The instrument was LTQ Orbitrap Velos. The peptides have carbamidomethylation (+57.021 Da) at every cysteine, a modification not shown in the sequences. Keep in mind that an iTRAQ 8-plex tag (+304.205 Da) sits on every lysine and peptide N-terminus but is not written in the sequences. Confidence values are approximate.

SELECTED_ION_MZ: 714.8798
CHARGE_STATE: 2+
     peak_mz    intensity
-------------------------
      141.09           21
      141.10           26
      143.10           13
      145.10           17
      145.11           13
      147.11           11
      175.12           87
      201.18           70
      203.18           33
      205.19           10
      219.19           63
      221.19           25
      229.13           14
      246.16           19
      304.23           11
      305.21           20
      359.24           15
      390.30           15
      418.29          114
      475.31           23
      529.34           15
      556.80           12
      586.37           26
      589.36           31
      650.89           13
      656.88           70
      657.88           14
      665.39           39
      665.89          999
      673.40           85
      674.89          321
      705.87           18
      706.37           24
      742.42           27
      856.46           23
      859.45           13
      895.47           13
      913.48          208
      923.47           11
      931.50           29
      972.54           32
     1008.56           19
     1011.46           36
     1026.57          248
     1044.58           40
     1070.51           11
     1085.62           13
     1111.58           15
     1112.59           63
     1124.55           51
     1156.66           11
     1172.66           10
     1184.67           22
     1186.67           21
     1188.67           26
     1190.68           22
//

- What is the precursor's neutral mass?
  1427.745 Da, from (m/z − 1.00728) × 2.

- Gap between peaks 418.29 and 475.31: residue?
  The separation is 57.02, consistent with glycine (G) at residue mass 57.02.

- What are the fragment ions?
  {"y1": 175.12, "y2": 246.16, "y3": 359.24, "y5": 529.34, "y6": 586.37, "y7": 673.40, "y10": 1011.46, "b1": 418.29, "b2": 475.31, "b3": 589.36, "b8": 1070.51, "y2-NH3": 229.13, "y8-H3PO4": 742.42, "y9-H3PO4": 856.46, "y10-H3PO4": 913.48, "b7-H3PO4": 859.45, "b8-H3PO4": 972.54, "b9-H3PO4": 1085.62, "b10-H3PO4": 1156.66, "a1": 390.30, "precursor-H3PO4 2+": 665.89, "precursor-H2O 2+": 705.87, "precursor-NH3 2+": 706.37, "cleaved tag": 305.21}

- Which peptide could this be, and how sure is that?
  {"LGNS(+79.97)SGGLLAR": 0.95}

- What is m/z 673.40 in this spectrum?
  That peak, m/z 673.40, is y7: the last 7 residues (SGGLLAR), charge 1+.

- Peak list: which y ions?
  y1, y2, y3, y5, y6, y7 and y10.

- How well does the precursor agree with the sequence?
  Error +0.7 ppm vs. calculated m/z 714.8793.